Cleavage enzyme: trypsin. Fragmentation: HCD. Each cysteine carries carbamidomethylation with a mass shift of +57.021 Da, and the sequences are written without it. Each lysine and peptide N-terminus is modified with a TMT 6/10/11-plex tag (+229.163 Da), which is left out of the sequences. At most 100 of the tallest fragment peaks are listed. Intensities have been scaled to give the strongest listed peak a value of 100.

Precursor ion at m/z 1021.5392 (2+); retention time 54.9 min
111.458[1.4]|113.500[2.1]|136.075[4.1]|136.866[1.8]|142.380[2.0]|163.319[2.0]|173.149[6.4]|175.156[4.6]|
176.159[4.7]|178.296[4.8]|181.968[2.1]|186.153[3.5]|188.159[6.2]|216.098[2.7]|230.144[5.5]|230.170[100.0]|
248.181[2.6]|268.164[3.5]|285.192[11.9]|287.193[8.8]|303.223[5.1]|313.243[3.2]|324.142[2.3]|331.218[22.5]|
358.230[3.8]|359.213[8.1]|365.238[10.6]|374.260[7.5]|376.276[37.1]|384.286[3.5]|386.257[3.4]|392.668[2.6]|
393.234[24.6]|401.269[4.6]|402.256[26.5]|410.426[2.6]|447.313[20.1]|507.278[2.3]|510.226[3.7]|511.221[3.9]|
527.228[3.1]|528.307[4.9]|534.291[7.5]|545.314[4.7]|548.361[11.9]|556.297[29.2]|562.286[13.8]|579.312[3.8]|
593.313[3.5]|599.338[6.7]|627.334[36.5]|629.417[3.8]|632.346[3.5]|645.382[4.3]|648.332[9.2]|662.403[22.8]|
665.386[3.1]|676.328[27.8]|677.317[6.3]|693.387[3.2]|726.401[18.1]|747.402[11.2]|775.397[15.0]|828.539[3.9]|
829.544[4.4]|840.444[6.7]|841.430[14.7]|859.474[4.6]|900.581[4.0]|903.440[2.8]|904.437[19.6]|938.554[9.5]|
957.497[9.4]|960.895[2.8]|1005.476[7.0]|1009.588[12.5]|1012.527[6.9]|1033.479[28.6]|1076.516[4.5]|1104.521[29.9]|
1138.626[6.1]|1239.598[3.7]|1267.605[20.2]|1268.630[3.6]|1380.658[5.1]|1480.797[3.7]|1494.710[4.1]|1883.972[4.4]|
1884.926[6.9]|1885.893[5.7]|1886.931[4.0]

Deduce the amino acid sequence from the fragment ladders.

Precursor m/z 1021.5392, charge 2+, neutral mass 2041.064 Da.

Start at 19.018 (water plus a proton) and follow the y series from the C-terminus:
y1 376.276: +357.258 = K(+229.16)
y2 447.313: +71.037 = A
y3 548.361: +101.048 = T
y4 662.403: +114.042 = N
y6 938.554: +276.151 = a gap consistent with L/I + Y
y7 1009.588: +71.034 = A
y8 1138.626: +129.038 = E
y? 1480.797: +342.171 = a gap consistent with R + W
From the last y ion up to MH+: 561.27 = residues not identified by this step

Beginning at a proton (1.007), read the b ions from the N-terminus:
b1 331.218: +330.211 = T with the terminal +229.16
b2 402.256: +71.038 = A
b3 562.286: +160.030 = C(+57.02)
b4 676.328: +114.042 = N
b5 775.397: +99.069 = V
b6 904.437: +129.040 = E
b7 1033.479: +129.042 = E
b8 1104.521: +71.042 = A
b10 1380.658: +276.137 = a gap consistent with L/I + Y
b11 1494.710: +114.052 = N
Remaining mass between the last b ion and MH+ - H2O: 529.35 = residues not identified by this step

Combined: TACNVEEA[276.137]NTAK. These steps give only the mass of each gap.

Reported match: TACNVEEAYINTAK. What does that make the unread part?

Gap 276.137 -> YI (276.147)
Total: 2041.056 Da calculated, 2041.064 Da from the precursor.

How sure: very likely
Peaks accounted for:
  376.276 y1
  447.313 y2
  548.361 y3
  662.403 y4
  938.554 y6
  1009.588 y7
  1138.626 y8
  1480.797 y11
  331.218 b1
  402.256 b2
  562.286 b3
  676.328 b4
  775.397 b5
  904.437 b6
  1033.479 b7
  1104.521 b8
  1380.658 b10
  1494.710 b11
  645.382 y4-NH3
  303.223 a1
  374.260 a2
  534.291 a3
  648.332 a4
  747.402 a5
  1012.527 precursor-H2O++
  216.098 internal NT
  136.075 Y immonium
  230.170 whole tag